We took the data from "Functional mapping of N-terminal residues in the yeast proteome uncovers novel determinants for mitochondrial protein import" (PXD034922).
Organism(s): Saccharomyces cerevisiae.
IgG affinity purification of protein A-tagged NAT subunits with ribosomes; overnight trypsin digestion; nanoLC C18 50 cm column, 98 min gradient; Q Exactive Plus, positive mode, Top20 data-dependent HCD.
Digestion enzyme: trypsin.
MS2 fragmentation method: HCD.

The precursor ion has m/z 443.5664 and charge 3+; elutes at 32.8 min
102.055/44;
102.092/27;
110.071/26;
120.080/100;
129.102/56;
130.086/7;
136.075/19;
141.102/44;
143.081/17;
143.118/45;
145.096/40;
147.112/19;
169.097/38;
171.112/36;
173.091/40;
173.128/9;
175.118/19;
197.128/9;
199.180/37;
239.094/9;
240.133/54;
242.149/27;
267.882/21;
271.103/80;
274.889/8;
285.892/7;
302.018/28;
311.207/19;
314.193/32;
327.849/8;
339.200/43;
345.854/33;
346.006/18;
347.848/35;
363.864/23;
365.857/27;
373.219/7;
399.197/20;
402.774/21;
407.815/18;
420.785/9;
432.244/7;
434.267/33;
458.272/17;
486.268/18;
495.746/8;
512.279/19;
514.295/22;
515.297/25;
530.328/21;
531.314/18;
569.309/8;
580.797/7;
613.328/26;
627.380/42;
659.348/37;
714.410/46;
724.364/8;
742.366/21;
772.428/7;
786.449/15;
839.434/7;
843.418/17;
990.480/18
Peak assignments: imm F = 120.080 | y2 = 271.103 | b3 = 240.133 | a2 = 141.102 | imm E = 102.055 | b4 = 339.200 | b2 = 169.097 | internal AAV = 242.149 | y5 = 613.328 | imm H = 110.071 | y6 = 742.366 | y3 = 399.197 | a4 = 311.207 | y4 = 512.279 | y8 = 990.480 | b5 = 486.268 | a5 = 458.272 | y7 = 843.418 | y6-18 = 724.364 | y8^2+ = 495.746 | b6-18 = 569.309 | y10^2+ = 580.797
Suggested sequence: PAAVFTETLKHD (very high)
PTMs: none; Monoisotopic mass: 1327.6772 Da; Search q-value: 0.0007; From protein: Large ribosomal subunit protein uL4A (RPL4A, P10664)